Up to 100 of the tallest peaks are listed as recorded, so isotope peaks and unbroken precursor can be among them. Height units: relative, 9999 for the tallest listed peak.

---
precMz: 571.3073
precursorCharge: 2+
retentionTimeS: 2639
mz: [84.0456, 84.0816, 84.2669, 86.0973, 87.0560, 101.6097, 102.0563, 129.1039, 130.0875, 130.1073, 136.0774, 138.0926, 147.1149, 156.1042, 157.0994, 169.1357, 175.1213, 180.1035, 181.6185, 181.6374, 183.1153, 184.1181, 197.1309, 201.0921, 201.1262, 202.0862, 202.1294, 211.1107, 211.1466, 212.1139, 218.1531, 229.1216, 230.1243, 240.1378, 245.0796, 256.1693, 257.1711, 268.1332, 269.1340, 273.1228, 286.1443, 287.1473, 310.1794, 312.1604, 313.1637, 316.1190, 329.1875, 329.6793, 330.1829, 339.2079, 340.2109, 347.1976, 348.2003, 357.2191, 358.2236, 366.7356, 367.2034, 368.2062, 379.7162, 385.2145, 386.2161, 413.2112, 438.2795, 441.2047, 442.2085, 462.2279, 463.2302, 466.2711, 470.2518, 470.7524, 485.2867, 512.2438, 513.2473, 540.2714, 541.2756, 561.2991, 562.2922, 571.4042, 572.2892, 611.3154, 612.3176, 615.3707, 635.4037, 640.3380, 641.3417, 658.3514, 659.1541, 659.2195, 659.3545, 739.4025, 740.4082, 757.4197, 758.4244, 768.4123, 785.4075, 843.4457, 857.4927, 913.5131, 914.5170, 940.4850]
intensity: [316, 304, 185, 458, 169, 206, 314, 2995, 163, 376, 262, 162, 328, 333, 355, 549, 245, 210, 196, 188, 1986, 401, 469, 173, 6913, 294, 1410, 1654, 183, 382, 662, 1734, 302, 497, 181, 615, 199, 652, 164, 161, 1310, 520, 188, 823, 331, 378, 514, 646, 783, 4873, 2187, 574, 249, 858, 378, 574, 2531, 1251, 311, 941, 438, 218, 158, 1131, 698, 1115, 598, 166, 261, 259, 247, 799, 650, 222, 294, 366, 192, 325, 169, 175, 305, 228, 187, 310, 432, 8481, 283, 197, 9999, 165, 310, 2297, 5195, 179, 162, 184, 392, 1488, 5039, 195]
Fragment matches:
147.11: y1 +K
218.15: y2 +A
347.20: y3 +E
462.23: y4 +D
561.30: y5 +V
658.35: y6 +P
329.68: y6++
757.42: y7 +V
913.51: y9 +GV
229.12: b2 +EV
286.14: b3 +G
385.21: b4 +V
129.10: y1-H2O
130.09: y1-NH3
329.19: y3-H2O
640.34: y6-H2O
211.11: b2-H2O
268.13: b3-H2O
367.20: b4-H2O
466.27: b5-H2O
102.06: a1
201.13: a2
357.22: a4
157.10: internal VG
169.14: internal VP-CO
197.13: internal VP
201.09: internal EA
245.08: internal DE
256.17: internal VGV
312.16: internal PVD
316.12: internal DEA
441.20: internal PVDE
512.24: internal PVDEA
84.05: imm(E-H2O)
84.08: imm(K-NH3)
130.11: y1-H2O isotope
202.13: a2 isotope
212.11: b2-H2O isotope
230.12: b2 isotope
257.17: internal VGV isotope
269.13: b3-H2O isotope
287.15: b3 isotope
313.16: internal PVD isotope
348.20: y3 isotope
358.22: a4 isotope
368.21: b4-H2O isotope
386.22: b4 isotope
442.21: internal PVDE isotope
463.23: y4 isotope
Potential peptides:
- EVGVVPVDEAK | firm, 99%
Modified residues: none | Formula: C50H84N12O18 | Calculated monoisotopic mass: 1140.6027 Da | Explained intensity: 55% | Backbone bonds with an ion: 9 of 10 | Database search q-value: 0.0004 | Stretches of unproven order: E1-V2

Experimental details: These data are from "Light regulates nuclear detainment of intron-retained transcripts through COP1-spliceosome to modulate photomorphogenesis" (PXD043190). The sample was obtained from Arabidopsis thaliana. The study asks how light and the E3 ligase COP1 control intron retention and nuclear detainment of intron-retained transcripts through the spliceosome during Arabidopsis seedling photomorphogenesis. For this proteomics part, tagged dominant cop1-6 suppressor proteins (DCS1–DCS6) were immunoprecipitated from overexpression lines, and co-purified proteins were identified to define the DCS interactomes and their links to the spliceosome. Conditions of this sample: genotype: DCS2 overexpression (YFP tag); treatment: immunoprecipitation bait DCS2 (YFP tag). Proteolytic enzyme: trypsin. Peptides were fragmented with HCD and the spectra were recorded on Orbitrap Fusion.